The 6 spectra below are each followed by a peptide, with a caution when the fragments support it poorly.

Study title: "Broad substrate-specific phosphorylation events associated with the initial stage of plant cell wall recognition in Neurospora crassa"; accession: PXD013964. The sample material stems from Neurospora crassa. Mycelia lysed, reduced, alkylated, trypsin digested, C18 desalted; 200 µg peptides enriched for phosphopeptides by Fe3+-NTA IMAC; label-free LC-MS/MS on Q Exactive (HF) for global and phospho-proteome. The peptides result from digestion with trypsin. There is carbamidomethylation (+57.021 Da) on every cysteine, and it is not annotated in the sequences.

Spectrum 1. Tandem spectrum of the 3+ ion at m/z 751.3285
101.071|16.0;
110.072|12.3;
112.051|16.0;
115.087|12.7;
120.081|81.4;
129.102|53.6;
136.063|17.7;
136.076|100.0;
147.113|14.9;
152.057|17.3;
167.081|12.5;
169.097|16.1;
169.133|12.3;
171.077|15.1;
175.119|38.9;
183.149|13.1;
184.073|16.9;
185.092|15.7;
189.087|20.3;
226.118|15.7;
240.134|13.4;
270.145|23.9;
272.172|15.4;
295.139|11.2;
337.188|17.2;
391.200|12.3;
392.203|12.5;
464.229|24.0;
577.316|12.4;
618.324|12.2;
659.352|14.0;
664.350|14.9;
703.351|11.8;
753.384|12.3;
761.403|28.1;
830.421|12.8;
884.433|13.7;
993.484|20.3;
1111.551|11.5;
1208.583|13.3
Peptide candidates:
#1 TSVFGGSFYGSAYS(+79.97)PSIAMSR: strong
Theoretical neutral mass: 2250.9657 Da
Mass error: -0.9 ppm
Precursor neutral mass: 2250.964 Da
Order not fixed by the main ion series: T1-S2, V3-S14, A18-S20
Peak labels:
imm Y	136.076
imm F	120.081
y1	175.119
y7	761.403
y4	464.229
b3-H2O	270.145
y9-H3PO4	993.484
b2	189.087
internal PS	185.092
b2-H2O	171.077
y6	664.350
y12-H3PO4	1208.583
y8-H3PO4	830.421
internal PS-H2O	167.081
y5	577.316
internal SVFG	391.200

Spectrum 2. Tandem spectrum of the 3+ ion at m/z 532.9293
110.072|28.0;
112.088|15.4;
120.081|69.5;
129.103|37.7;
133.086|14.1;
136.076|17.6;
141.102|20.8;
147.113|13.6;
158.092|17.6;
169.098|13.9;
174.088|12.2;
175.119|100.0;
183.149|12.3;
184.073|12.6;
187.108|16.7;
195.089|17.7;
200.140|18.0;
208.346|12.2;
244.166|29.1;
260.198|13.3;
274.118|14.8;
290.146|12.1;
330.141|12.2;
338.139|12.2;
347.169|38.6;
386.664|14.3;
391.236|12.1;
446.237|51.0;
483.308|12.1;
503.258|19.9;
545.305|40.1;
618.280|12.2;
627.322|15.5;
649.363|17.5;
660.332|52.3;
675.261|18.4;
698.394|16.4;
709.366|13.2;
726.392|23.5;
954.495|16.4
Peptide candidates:
#1 NSSRLS(+79.97)VIDVVGDR: moderate
#2 NSS(+79.97)RLSVIDVVGDR: very weak
#3 NS(+79.97)SRLSVIDVVGDR: very weak
The site of the modification is ambiguous.
Precursor neutral mass: 1595.766 Da
Peak labels, assuming the first:
y1	175.119
y6	660.332
y4	446.237
y5	545.305
y3	347.169
b7-H3PO4	726.392
y1-NH3	158.092
y12-H3PO4^2+	649.363
b9-H3PO4	954.495
b6-H3PO4	627.322
imm R-NH3	112.088
b2-H2O	184.073
y3-NH3	330.141
y3^2+	174.088
y2	290.146

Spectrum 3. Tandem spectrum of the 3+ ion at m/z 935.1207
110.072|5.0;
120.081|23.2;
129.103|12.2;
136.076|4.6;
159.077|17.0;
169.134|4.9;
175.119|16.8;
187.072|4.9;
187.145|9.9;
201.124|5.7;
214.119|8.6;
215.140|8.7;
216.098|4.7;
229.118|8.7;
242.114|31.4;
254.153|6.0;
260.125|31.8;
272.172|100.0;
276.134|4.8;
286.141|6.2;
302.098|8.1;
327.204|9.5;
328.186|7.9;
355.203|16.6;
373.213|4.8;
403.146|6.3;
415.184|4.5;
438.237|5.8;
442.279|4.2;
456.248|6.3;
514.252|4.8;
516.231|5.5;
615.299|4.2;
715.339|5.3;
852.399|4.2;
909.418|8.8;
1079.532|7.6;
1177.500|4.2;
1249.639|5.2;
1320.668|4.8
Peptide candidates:
#1 TGTLTGEDLVVEGIAGLGLGHSGTDT(+79.97)PR: strong
Theoretical neutral mass: 2802.3437 Da
Mass error: -1.2 ppm
Precursor neutral mass: 2802.340 Da
Order not fixed by the main ion series: T1-G2, T5-L17, G18-T26
Peak labels:
y2	272.172
b3	260.125
b3-H2O	242.114
b2	159.077
y1	175.119
b4-H2O	355.203
internal TL-CO	187.145
y9-H3PO4	909.418
internal DL	229.118
internal TL	215.140
internal GED	302.098
internal DLV	328.186
y11-H3PO4	1079.532
b5-H2O	456.248
internal TGED	403.146
internal VEG	286.141
internal DL-CO	201.124
y7-H3PO4	715.339
y13-H3PO4	1249.639
imm H	110.072
internal GE	187.072
y14-H3PO4	1320.668
b4	373.213
internal GEDL	415.184
y8-H3PO4	852.399
y11	1177.500

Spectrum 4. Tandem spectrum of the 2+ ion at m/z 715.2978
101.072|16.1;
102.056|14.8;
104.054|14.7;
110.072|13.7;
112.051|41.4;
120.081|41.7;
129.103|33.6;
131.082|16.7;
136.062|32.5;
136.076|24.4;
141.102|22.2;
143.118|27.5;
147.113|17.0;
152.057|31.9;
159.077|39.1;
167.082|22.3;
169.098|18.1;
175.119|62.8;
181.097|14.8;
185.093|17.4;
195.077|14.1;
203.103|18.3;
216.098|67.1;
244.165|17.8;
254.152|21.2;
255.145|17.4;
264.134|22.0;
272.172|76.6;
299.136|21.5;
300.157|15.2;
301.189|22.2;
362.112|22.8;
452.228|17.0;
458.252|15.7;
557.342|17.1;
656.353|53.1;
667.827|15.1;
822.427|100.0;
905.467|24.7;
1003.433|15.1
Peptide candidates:
#1 TGGIT(+79.97)PS(+79.97)PTWPR: very strong
Theoretical neutral mass: 1428.5840 Da
Mass error: -2.1 ppm
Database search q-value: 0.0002
Precursor neutral mass: 1428.581 Da
Order not fixed by the main ion series: T1-G2, I4-S7, P8-T9
Peak labels:
y7-H3PO4	822.427
y2	272.172
b3	216.098
y1	175.119
y5	656.353
b2	159.077
internal PS(+79.97)P	362.112
y2-NH3	255.145
a2	131.082
y3	458.252
y8-H3PO4	1003.433

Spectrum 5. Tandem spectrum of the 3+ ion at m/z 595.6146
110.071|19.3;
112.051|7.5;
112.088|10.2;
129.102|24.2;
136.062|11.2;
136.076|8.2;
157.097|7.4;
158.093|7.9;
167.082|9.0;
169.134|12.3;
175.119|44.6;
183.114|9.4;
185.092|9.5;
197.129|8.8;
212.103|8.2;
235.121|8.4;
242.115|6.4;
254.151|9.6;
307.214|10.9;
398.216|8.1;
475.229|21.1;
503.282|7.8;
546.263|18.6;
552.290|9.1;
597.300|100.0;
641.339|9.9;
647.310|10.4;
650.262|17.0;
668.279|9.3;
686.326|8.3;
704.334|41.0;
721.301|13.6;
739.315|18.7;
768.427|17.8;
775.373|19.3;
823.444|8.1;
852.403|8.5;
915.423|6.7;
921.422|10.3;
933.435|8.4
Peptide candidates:
#1 RAS(+79.97)TATALSAAGTAGNER: moderate
#2 RAST(+79.97)ATALSAAGTAGNER: very weak
The site of the modification is ambiguous.
Precursor neutral mass: 1783.822 Da
Peak labels, assuming the first:
y1	175.119
y7	704.334
y4	475.229
y8	775.373
b7	739.315
y5	546.263
b6-H2O	650.262
b7-H2O	721.301
y6	647.310
b9-H2O	921.422
imm R-NH3	112.088
b7-H3PO4	641.339
b6	668.279
b8	852.403
y10	933.435
y7-H2O	686.326
b4-H3PO4	398.216
y1-NH3	158.093
y10-H2O	915.423

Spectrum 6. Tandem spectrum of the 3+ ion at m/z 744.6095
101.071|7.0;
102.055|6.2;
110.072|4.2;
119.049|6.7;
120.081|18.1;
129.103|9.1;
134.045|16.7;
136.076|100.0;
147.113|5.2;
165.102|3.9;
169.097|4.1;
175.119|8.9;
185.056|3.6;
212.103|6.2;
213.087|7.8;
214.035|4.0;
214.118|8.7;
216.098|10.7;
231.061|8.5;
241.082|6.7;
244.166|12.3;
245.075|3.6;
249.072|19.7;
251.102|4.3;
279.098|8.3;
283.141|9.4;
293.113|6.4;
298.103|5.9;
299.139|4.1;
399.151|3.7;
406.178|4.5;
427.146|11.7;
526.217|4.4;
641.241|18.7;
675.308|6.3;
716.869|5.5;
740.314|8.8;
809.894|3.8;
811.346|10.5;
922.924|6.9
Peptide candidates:
#1 VNFEQLADVS(+79.97)DDDEYYDD: weak
Precursor neutral mass: 2230.807 Da
Peak labels:
imm Y	136.076
y2	249.072
imm F	120.081
y1	134.045
b2	214.118
y2-H2O	231.061
internal YD	279.098
imm Q	101.071
internal EY	293.113
imm E	102.055
internal YD-CO	251.102
internal DE	245.075